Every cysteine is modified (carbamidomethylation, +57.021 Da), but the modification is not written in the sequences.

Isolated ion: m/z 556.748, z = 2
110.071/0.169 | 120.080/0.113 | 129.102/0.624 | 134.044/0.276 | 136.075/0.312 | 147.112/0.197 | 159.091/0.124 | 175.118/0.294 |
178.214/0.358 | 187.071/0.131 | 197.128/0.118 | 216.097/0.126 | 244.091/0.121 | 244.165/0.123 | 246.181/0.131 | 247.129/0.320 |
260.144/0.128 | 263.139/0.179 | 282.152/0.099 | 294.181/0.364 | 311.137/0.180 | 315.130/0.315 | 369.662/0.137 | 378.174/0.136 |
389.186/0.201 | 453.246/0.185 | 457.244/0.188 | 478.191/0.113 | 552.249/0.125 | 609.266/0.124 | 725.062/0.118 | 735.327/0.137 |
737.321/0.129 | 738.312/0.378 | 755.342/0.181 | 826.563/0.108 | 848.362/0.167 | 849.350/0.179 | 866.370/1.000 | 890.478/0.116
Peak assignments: 134.04 -> y1 | 247.13 -> y2 | 260.14 -> b2 | 389.19 -> b3 | 552.25 -> b4 | 609.27 -> b5 | 738.31 -> b6 | 369.66 -> b6(2+) | 866.37 -> b7 | 848.36 -> b7-H2O | 849.35 -> b7-NH3 | 315.13 -> int. GEQ | 478.19 -> int. YGEQ | 136.08 -> imm Y
Leading candidate: MKEYGEQID
P(correct): 0.99
PTMs: none; Monoisotopic mass: 1111.4856 Da; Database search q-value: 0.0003; Protein match: Protein canopy homolog 2 (CNPY2, Q9Y2B0); Protein positions: 89-97; Observed mass: 1111.481 Da; Termini: one end was not made by the enzyme

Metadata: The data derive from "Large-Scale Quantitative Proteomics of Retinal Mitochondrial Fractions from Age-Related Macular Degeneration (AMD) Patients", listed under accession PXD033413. The material is from Homo sapiens. Experimental condition: material: retinal pigment epithelium, organelle-enriched fraction; clinical group: early AMD (Minnesota Grading System stage 2). Digest: trypsin. For these measurements the instrument was Orbitrap Fusion Lumos.